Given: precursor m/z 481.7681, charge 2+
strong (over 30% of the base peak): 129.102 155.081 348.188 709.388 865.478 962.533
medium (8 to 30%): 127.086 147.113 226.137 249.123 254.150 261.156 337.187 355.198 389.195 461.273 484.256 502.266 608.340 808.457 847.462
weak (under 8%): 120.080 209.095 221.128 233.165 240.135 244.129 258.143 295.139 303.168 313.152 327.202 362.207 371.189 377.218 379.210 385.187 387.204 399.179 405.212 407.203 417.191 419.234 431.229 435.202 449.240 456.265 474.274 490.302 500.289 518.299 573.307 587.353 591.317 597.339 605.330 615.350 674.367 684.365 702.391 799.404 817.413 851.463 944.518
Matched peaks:
  147.113 y1 +K
  261.156 y2 +N
  348.188 y3 +S
  461.273 y4 +L
  608.340 y5 +F
  709.388 y6 +T
  808.457 y7 +V
  865.478 y8 +G
  155.081 b2 +PG
  254.150 b3 +V
  355.198 b4 +T
  502.266 b5 +F
  615.350 b6 +L
  129.102 y1-H2O
  244.129 y2-NH3
  591.317 y5-NH3
  847.462 y8-H2O
  337.187 b4-H2O
  484.256 b5-H2O
  597.339 b6-H2O
  684.365 b7-H2O
  799.404 b8-NH3
  127.086 a2
  327.202 a4
  474.274 a5
  587.353 a6
  962.533 precursor
  221.128 int. TF-CO
  240.135 int. GVT-H2O
  249.123 int. TF
  258.143 int. GVT
  362.207 int. TFL
  405.212 int. GVTF
  449.240 int. TFLS
  120.080 F immonium
Best hit: PGVTFLSNK - 99%
Modified residues: none; Elemental formula: C44H71N11O13; Precursor error: -1.7 ppm; Share of listed intensity explained: 86%; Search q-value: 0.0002; Neutral mass: 961.522 Da

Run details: The protein sample was treated with trypsin for digestion.